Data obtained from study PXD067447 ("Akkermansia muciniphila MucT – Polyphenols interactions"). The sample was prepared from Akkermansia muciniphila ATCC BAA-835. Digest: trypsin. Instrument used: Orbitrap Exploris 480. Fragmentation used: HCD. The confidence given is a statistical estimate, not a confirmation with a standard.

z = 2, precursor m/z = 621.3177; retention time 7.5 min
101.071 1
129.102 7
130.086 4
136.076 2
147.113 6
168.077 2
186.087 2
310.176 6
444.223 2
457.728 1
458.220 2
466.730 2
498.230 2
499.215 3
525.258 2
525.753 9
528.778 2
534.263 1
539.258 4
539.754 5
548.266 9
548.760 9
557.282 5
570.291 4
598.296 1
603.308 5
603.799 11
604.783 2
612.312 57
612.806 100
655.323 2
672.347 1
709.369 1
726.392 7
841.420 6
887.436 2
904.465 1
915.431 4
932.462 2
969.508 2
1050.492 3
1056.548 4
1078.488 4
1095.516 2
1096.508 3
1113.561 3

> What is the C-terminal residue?
Lysine (K)

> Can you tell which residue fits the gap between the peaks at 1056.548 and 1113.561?
The separation is 57.013, consistent with glycine (G) at residue mass 57.021.

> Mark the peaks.
y1 at 147.11, y2 at 310.18, y4 at 570.29, y5 at 726.39, y6 at 841.42, y7 at 969.51, y8 at 1056.55, y8++ at 528.78, y9 at 1113.56, y9++ at 557.28, b2 at 186.09, b6 at 672.35, b8 at 932.46, b8++ at 466.73, b9 at 1095.52, b9++ at 548.27, y1-H2O at 129.10, y1-NH3 at 130.09, y5-NH3 at 709.37, b2-H2O at 168.08, b5-H2O at 498.23, b5-NH3 at 499.22, b6-NH3 at 655.32, b8-NH3 at 915.43, b8-H2O++ at 457.73, b8-NH3++ at 458.22, b9-NH3 at 1078.49, b9-H2O++ at 539.26, b9-NH3++ at 539.75, a1 at 101.07, a8 at 904.47, parent-H2O++ at 612.31, parent-NH3++ at 612.81, immonium Y at 136.08

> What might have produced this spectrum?
QGSKDRPYYK, probability 0.99